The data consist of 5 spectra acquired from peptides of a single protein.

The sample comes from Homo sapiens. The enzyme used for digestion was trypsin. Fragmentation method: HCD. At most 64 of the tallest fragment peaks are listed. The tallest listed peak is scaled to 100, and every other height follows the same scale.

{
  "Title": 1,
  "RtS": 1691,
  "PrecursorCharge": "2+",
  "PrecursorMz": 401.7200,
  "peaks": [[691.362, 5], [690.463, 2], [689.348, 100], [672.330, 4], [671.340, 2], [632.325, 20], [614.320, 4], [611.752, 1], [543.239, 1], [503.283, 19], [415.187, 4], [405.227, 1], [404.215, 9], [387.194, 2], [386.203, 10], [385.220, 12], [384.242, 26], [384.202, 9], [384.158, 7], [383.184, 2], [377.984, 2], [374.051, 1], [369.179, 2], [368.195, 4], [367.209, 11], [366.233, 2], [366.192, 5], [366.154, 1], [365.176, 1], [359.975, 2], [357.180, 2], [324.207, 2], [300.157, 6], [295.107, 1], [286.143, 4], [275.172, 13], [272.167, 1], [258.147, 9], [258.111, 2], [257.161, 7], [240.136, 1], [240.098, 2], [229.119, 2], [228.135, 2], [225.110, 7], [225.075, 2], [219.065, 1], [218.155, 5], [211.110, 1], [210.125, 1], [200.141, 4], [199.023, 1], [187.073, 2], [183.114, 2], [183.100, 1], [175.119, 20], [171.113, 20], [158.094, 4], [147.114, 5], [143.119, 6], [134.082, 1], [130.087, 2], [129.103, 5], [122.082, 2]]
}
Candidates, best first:
1. LGEVQ[Deamidated]QK: 0.99
Peak labels:
mz,ion
129.103,y1-18
130.087,y1-17
143.119,a2
147.114,y1
171.113,b2
187.073,int(GE)
211.110,int(EV-18)
229.119,int(EV)
257.161,y2-18
258.111,int(Q[Deamidated]Q)
258.147,y2-17
275.172,y2
286.143,int(GEV)
300.157,b3
357.180,int(VQ[Deamidated]Q)
386.203,y3-18
404.215,y3
503.283,y4
614.320,y5-18
632.325,y5
671.340,y6-18
689.348,y6

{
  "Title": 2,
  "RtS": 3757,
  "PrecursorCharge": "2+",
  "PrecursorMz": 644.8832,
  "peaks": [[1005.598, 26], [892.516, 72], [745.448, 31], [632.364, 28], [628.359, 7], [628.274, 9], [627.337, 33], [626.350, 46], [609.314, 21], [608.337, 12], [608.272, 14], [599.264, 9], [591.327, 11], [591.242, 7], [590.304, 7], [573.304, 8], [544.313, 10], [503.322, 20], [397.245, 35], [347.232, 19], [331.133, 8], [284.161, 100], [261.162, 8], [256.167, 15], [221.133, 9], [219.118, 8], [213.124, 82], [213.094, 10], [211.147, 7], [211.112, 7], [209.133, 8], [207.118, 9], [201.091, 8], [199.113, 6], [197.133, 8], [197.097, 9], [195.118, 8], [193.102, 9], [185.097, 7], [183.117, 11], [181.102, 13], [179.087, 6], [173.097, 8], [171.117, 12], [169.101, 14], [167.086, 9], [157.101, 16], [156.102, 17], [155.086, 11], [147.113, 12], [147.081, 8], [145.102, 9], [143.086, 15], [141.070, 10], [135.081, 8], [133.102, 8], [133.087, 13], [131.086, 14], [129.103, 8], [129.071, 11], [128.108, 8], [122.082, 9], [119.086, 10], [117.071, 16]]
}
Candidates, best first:
1. [Acetyl]-LGAIFLEGVTVK: 0.99
Peak labels:
mz,ion
128.108,a1
129.103,y1-18
147.113,y1
156.102,b1
213.124,b2
256.167,a3
261.162,int(IF)
284.161,b3
347.232,y3
397.245,b4
503.322,y5
544.313,b5
632.364,y6
745.448,y7
892.516,y8
1005.598,y9

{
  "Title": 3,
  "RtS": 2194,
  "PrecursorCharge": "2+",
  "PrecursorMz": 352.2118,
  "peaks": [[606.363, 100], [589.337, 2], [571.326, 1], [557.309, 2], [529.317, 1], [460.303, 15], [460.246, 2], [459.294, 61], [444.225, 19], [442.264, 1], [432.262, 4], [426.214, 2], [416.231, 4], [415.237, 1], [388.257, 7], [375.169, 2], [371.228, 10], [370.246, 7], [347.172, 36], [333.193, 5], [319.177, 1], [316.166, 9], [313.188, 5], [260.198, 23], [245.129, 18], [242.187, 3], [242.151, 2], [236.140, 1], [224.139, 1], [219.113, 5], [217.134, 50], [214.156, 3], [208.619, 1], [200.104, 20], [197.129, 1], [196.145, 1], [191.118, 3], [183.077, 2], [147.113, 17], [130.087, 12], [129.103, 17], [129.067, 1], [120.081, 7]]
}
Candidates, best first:
1. PFAQIK: 0.99
Peak labels:
mz,ion
120.081,immonium F
129.103,y1-18
130.087,y1-17
147.113,y1
191.118,int(FA-28)
200.104,int(AQ)
214.156,int(QI-28)
217.134,a2
219.113,int(FA)
242.151,int(QI)
242.187,y2-18
245.129,b2
260.198,y2
313.188,int(AQI)
316.166,b3
347.172,int(FAQ)
370.246,y3-18
371.228,y3-17
388.257,y3
416.231,a4
426.214,b4-18
442.264,y4-17
444.225,b4
459.294,y4
529.317,a5
557.309,b5
589.337,y5-17
606.363,y5

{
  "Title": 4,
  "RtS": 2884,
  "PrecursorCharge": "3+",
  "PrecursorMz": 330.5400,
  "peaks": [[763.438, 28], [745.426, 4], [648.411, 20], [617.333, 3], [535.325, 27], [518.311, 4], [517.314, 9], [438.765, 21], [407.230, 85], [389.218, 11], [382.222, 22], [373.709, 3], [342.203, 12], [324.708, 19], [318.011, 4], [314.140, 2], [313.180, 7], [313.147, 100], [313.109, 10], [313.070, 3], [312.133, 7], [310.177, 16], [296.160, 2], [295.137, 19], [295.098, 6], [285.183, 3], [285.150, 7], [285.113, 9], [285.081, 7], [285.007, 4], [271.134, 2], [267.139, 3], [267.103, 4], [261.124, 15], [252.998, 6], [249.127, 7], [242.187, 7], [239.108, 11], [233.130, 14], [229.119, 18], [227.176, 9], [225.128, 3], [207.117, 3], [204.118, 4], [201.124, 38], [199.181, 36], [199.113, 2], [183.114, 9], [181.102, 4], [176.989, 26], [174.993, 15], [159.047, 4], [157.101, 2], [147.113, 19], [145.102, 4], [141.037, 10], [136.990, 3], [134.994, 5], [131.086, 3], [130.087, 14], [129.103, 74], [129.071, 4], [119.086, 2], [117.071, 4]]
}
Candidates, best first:
1. LLDLKPYK: 0.99
Peak labels:
mz,ion
129.103,y1-18
130.087,y1-17
147.113,y1
199.181,a2
204.118,y3(2+)
227.176,b2
310.177,y2
324.708,y5(2+)
342.203,b3
373.709,y6-17(2+)
382.222,y6(2+)
389.218,y3-18
407.230,y3
438.765,y7(2+)
517.314,y4-18
535.325,y4
648.411,y5
745.426,y6-18
763.438,y6

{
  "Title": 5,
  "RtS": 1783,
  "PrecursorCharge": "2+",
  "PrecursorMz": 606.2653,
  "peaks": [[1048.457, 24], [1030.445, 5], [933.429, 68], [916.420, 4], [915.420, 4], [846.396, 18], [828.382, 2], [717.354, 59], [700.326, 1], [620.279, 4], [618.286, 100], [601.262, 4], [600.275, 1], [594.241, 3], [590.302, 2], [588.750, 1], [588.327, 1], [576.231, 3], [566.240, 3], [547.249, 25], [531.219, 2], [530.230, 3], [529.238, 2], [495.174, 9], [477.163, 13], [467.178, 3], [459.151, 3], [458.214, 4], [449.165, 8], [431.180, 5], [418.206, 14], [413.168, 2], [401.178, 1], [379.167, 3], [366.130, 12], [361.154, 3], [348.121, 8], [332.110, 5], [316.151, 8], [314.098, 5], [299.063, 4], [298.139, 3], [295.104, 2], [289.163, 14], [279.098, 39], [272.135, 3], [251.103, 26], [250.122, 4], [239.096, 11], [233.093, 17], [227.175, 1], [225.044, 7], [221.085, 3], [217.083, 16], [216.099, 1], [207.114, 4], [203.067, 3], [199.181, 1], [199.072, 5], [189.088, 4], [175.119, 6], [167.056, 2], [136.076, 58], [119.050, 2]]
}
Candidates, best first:
1. YDSQ[Deamidated]VAEENR: 0.99
Peak labels:
mz,ion
136.076,immonium Y
175.119,y1
189.088,int(SQ[Deamidated]-28)
199.072,int(SQ[Deamidated]-18)
203.067,int(DS)
217.083,int(SQ[Deamidated])
251.103,a2
272.135,y2-17
279.098,b2
289.163,y2
298.139,int(SQ[Deamidated]V-18)
314.098,int(DSQ[Deamidated]-18)
316.151,int(SQ[Deamidated]V)
332.110,int(DSQ[Deamidated])
348.121,b3-18
366.130,b3
401.178,y3-17
418.206,y3
431.180,int(DSQ[Deamidated]V)
458.214,y8-18(2+)
467.178,a4
477.163,b4-18
495.174,b4
529.238,y4-18
547.249,y4
576.231,b5-18
594.241,b5
600.275,y5-18
601.262,y5-17
618.286,y5
700.326,y6-17
717.354,y6
828.382,y7-18
846.396,y7
915.420,y8-18
916.420,y8-18 13C
933.429,y8
1030.445,y9-18
1048.457,y9

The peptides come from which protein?
mRNA-capping enzyme (RNGTT, O60942).

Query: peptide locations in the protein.
YDSQVAEENR (35-44), LGAIFLEGVTVK (228-239), LGEVQQK (250-256), LLDLKPYK (283-290), PFAQIK (497-502).

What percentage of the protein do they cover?
43 of 597 residues; coverage 7%.